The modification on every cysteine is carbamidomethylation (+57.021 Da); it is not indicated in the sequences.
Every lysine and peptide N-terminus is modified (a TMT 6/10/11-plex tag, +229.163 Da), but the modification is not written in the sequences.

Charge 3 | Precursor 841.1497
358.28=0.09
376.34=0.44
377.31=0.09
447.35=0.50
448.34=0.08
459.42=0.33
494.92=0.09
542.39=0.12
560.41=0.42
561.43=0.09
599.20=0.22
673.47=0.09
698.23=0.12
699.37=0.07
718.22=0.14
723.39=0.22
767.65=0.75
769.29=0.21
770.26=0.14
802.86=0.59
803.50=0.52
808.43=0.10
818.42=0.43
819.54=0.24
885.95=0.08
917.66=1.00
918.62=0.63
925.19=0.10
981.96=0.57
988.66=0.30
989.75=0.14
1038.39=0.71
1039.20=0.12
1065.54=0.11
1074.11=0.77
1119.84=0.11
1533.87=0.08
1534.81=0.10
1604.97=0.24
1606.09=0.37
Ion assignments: y(1) +K (376.34); y(2) +A (447.35); y(3) +I (560.41); y(4) +L (673.47); y(6) +PF (917.66); y(7) +A (988.66); y(7)^2+ (494.92); b(1) +Q (358.28); b(4) +TYT (723.39); b(8) (1119.84); b(11)^2+ +AED (718.22); b(12) +V (1533.87); b(12)^2+ (767.65); b(13) +A (1604.97); b(13)^2+ (802.86); b(15)^2+ +PF (925.19); b(16)^2+ +L (981.96); b(17)^2+ +I (1038.39); y(3)-H2O (542.39); b(5)-H2O (818.42); a(5) (808.43); b(2) or y(6)^2+ (459.42); y(1) 13C (377.31); y(2) 13C (448.34); y(3) 13C (561.43); b(5)-H2O 13C (819.54); y(6) 13C (918.62); y(7) 13C (989.75)
Possible sequences:
- QTYTIPSVAEDVAPFLIAK, probability 0.99
PTMs: only the fixed ones; Molecular formula: C112[13C]8H191N23[15N]2O33; Calculated monoisotopic mass: 2520.4245 Da; Precursor mass error: +1.1 ppm; Cleavages seen: 10 of 18; From protein: Nodal modulator 3 (PAPYR_3891, A0ABQ8UQM5); Protein's organism: Paratrimastix pyriformis; Residues whose order the peaks leave open: T2-T4, I5-V8, A9-D11, P14-F15

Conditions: Organism of origin: Paratrimastix pyriformis. Recorded for this sample: material: cells; tmt channels: differential centrifugation subcellular fractions (LOPIT). enzyme=trypsin. MS instrument: Orbitrap Fusion | fragmentation: CID. Expect fragment mass errors of up to 0.5 m/z.